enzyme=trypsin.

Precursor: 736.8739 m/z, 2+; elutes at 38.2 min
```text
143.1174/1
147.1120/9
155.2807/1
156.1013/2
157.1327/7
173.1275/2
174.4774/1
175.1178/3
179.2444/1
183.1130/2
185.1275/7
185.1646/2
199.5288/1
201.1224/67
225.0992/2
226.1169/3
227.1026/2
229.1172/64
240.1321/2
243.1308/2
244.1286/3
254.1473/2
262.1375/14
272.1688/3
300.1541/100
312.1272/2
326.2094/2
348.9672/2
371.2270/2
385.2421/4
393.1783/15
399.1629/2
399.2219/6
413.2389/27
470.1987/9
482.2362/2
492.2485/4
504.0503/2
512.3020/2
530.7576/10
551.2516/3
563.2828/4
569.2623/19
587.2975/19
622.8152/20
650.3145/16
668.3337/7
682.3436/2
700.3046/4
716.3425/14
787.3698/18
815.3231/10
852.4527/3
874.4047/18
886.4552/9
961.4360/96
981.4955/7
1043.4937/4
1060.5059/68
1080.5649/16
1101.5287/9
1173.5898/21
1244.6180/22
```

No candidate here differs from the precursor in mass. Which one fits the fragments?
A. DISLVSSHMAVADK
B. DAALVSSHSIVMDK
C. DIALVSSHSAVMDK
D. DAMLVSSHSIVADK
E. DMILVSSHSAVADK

Answer: C (DIALVSSHSAVMDK). Count the b and y ions that match: 5 for A, 6 for B, 21 for C, 2 for D and 2 for E.

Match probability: 0.99
Fragment annotation:
* 147.1120 = y1
* 262.1375 = y2
* 393.1783 = y3
* 492.2485 = y4
* 563.2828 = y5
* 650.3145 = y6
* 787.3698 = y7
* 874.4047 = y8
* 961.4360 = y9
* 1060.5059 = y10
* 530.7576 = y10^2+
* 1173.5898 = y11
* 587.2975 = y11^2+
* 1244.6180 = y12
* 622.8152 = y12^2+
* 229.1172 = b2
* 300.1541 = b3
* 413.2389 = b4
* 512.3020 = b5
* 981.4955 = b10
* 1080.5649 = b11
* 244.1286 = y2-H2O
* 201.1224 = a2
* 385.2421 = a4
* 157.1327 = int. IA-CO
* 185.1275 = int. IA
* 225.0992 = int. SH
* 312.1272 = int. SSH
* 371.2270 = int. ALVS
* 399.1629 = int. SSHS